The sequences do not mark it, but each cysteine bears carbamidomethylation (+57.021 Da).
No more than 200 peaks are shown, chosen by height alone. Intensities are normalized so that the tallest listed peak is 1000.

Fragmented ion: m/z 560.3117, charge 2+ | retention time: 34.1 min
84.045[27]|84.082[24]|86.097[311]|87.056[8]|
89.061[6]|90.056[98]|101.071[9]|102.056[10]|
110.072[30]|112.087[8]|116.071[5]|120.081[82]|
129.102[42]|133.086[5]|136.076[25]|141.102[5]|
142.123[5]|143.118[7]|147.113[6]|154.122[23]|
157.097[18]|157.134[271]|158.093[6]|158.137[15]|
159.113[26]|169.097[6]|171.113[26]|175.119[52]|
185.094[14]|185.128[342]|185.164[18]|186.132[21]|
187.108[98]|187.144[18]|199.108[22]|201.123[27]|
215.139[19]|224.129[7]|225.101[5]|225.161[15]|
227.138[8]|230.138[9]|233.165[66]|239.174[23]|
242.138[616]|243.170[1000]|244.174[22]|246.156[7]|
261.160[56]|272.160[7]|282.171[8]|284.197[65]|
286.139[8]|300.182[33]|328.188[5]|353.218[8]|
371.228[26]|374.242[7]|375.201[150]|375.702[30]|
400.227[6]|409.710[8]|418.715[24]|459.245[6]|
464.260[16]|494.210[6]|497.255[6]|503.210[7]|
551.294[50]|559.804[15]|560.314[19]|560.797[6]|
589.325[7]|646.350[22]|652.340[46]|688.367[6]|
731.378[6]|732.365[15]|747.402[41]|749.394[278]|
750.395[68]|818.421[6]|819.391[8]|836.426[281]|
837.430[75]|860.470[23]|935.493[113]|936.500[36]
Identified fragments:
  175.119 y1 +R
  246.156 y2 +A
  464.260 y4 +FA
  551.294 y5 +S
  652.340 y6 +T
  749.394 y7 +P
  375.201 y7++
  836.426 y8 +S
  418.715 y8++
  935.493 y9 +V
  185.128 b2 +AL
  284.197 b3 +V
  371.228 b4 +S
  158.093 y1-NH3
  731.378 y7-H2O
  732.365 y7-NH3
  818.421 y8-H2O
  819.391 y8-NH3
  409.710 y8-H2O++
  459.245 y9-H2O++
  353.218 b4-H2O
  157.134 a2
  560.314 parent++
  157.097 internal SP-CO
  159.113 internal VS-CO
  169.097 internal VS-H2O
  171.113 internal PT-CO
  185.094 internal SP
  187.108 internal VS
  199.108 internal PT
  286.139 internal SPT
  86.097 imm L/I
  112.087 imm R-NH3
  120.081 imm F
  158.137 a2 isotope
  186.132 b2 isotope
  375.702 y7++ isotope
  750.395 y7 isotope
  837.430 y8 isotope
  936.500 y9 isotope
Interpretation: ALVSPTSFAAR
Chance of being right: 0.99
Runners-up: none found
Monoisotopic mass: 1118.6084 Da | Matched intensity: 52% | Cleavages seen: 8 of 10 | Protein: Lipoprotein (MXAN_7220, Q1CW90) | Protein positions: 92-102

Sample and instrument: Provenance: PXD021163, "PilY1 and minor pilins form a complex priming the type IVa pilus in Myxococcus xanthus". Sample origin: Myxococcus xanthus DK 1622. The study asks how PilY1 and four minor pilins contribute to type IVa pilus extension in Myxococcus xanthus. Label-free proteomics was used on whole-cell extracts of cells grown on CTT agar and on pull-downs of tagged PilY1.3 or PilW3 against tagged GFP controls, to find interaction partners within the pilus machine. Conditions of this sample: strain: DK1622 derivative. The peptides result from digestion with trypsin. Analysis was carried out on Q Exactive.